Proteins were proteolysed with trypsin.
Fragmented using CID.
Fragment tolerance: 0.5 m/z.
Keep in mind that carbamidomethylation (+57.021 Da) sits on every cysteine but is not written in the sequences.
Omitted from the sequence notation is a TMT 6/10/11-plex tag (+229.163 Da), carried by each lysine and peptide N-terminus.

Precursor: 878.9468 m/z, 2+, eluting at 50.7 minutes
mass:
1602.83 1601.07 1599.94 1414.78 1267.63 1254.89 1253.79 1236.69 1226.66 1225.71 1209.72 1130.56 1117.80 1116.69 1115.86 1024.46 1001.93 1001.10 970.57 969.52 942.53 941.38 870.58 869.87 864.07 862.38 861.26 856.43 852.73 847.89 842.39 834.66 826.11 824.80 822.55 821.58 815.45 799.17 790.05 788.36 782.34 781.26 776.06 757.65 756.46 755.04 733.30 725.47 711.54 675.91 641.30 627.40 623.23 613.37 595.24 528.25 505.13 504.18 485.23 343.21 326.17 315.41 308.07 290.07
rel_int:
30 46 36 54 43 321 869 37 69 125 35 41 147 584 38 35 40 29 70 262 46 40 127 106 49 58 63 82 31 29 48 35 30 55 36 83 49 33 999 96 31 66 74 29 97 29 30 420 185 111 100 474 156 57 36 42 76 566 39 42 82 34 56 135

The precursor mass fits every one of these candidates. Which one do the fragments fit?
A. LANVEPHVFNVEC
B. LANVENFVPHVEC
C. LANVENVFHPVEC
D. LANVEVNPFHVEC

Answer: C

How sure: 0.99
Labelled peaks: {"290.07": "y(2)-H2O", "308.07": "y(2)", "315.41": "a(1)", "343.21": "b(1)", "504.18": "y(4)", "505.13": "y(4) isotope", "528.25": "b(3)", "623.23": "y(5)-H2O", "627.40": "b(4)", "641.30": "y(5)", "675.91": "b(10)++", "725.47": "b(11)++", "756.46": "b(5)", "757.65": "b(5) isotope", "788.36": "y(6)", "790.05": "b(12)++", "869.87": "p-H2O++", "969.52": "b(7)", "970.57": "b(7) isotope", "1116.69": "b(8)", "1117.80": "b(8) isotope", "1130.56": "y(9)", "1225.71": "a(9)", "1236.69": "b(9)-NH3", "1253.79": "b(9)", "1254.89": "b(9) isotope", "1414.78": "y(12)"}